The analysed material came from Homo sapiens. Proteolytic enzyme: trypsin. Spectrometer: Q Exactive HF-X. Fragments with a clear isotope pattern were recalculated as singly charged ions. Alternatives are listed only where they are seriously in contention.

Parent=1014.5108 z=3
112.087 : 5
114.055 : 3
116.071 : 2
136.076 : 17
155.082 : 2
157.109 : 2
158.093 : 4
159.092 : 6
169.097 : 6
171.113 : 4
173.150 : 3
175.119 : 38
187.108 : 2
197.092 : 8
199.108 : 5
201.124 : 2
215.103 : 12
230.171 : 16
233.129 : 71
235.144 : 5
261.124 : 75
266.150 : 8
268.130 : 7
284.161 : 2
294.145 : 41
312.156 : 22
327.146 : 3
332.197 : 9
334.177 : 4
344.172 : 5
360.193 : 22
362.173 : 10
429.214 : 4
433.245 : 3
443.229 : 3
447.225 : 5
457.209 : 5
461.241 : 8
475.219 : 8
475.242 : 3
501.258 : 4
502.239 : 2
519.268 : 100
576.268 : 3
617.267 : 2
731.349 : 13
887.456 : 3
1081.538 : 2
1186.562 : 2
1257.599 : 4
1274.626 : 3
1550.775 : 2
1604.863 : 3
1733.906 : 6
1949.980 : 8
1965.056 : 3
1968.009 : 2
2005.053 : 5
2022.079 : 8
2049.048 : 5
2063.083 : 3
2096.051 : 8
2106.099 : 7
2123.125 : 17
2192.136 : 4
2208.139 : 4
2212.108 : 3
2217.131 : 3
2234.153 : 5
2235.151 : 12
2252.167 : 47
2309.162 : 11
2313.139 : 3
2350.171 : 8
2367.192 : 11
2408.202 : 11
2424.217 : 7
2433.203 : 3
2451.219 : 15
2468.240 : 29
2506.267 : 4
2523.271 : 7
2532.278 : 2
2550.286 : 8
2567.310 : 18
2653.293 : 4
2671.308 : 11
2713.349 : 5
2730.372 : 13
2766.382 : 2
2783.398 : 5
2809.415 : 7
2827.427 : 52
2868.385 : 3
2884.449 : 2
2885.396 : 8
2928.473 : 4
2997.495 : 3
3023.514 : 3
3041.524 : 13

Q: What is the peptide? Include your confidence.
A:
1. [Acetyl]-ATPYVTDETGGK[TMT6plex]YIASTQRPDGTWR (prob. 99%)

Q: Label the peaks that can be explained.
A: [(519.268, "y4"), (261.124, "internal PY"), (233.129, "internal PY-CO"), (2827.427, "y23"), (2252.167, "y18"), (294.145, "b3-H2O"), (175.119, "y1"), (2468.240, "y20"), (312.156, "b3"), (360.193, "internal PYV"), (2567.310, "y21"), (136.076, "imm Y"), (2123.125, "y17"), (230.171, "cleaved tag"), (2451.219, "y20-NH3"), (731.349, "y6"), (2730.372, "y22"), (3041.524, "precursor"), (2235.151, "y18-NH3"), (215.103, "b2"), (2367.192, "y19"), (362.173, "internal TPY"), (2022.079, "y16"), (197.092, "b2-H2O"), (2550.286, "y21-NH3"), (475.219, "b4"), (461.241, "internal TPYV"), (2350.171, "y19-NH3"), (2523.271, "b21"), (2106.099, "y17-NH3"), (2809.415, "y23-H2O"), (159.092, "imm W"), (2234.153, "y18-H2O"), (457.209, "b4-H2O"), (344.172, "y2-NH3"), (447.225, "a4"), (199.108, "internal TP"), (2005.053, "y16-NH3"), (112.087, "imm R-NH3"), (2713.349, "y22-NH3"), (2928.473, "y24"), (501.258, "y4-H2O"), (171.113, "internal TP-CO"), (158.093, "y1-NH3"), (1257.599, "y11-NH3"), (576.268, "internal PYVTD"), (887.456, "y7"), (1274.626, "y11"), (1965.056, "y15"), (114.055, "b1"), (502.239, "y4-NH3"), (1186.562, "y10-NH3"), (157.109, "y1-H2O"), (187.108, "a2"), (1550.775, "y13"), (284.161, "a3"), (617.267, "y5-NH3"), (201.124, "internal VT")]